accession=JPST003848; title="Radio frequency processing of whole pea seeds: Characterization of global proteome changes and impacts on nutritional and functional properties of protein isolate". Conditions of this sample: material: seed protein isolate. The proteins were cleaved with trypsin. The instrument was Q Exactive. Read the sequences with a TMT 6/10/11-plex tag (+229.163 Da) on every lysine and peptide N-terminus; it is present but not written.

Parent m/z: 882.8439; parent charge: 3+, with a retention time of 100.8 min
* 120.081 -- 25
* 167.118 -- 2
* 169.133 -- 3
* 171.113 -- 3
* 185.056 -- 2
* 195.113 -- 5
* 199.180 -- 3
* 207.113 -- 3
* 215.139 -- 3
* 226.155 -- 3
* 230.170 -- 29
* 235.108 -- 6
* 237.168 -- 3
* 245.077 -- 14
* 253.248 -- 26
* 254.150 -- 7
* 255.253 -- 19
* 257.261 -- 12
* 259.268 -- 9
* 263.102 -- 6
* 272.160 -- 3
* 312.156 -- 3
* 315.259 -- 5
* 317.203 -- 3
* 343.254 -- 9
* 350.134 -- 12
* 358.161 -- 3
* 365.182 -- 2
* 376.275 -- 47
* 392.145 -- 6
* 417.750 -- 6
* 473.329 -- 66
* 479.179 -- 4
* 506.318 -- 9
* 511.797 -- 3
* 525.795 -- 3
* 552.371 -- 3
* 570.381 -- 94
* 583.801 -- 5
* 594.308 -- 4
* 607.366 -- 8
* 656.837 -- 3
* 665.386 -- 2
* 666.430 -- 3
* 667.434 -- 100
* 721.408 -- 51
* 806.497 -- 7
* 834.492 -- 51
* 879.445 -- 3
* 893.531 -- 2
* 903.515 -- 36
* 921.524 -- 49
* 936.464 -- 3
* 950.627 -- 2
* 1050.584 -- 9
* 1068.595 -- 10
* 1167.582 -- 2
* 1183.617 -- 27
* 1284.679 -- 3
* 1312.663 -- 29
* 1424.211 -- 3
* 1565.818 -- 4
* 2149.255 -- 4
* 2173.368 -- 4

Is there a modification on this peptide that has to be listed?
None.

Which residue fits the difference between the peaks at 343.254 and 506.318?
For a gap of 163.064, the match is tyrosine (Y), with residue mass 163.063.

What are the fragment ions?
376.275	y1
473.329	y2
237.168	y2^2
570.381	y3
667.434	y4
950.627	y7
343.254	b1
506.318	b2
607.366	b3
721.408	b4
834.492	b5
921.524	b6
1068.595	b7
1183.617	b8
1312.663	b9
552.371	y3-H2O
903.515	b6-H2O
1050.584	b7-H2O
1565.818	b12-H2O
315.259	a1
806.497	a5
893.531	a6
167.118	internal PP-CO
171.113	internal LG
195.113	internal PP
207.113	internal SF-CO
215.139	internal TL
235.108	internal SF
245.077	internal DE
254.150	internal LGT-H2O
263.102	internal FD
272.160	internal LGT
350.134	internal SFD
358.161	internal DEL
392.145	internal FDE
479.179	internal SFDE
120.081	imm F
230.170	tag ion

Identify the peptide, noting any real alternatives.
LYTNISFDELGTLLGIPPPK (confidence 0.99)

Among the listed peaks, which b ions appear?
b1, b2, b3, b4, b5, b6, b7, b8 and b9.

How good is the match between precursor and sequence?
+0.5 ppm, based on a calculated m/z of 882.8435.

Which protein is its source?
COP9 signalosome complex subunit 4 (KIW84_074812, A0A9D4VTR6, Pisum sativum), residues 314 to 333.

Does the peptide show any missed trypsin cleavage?
No.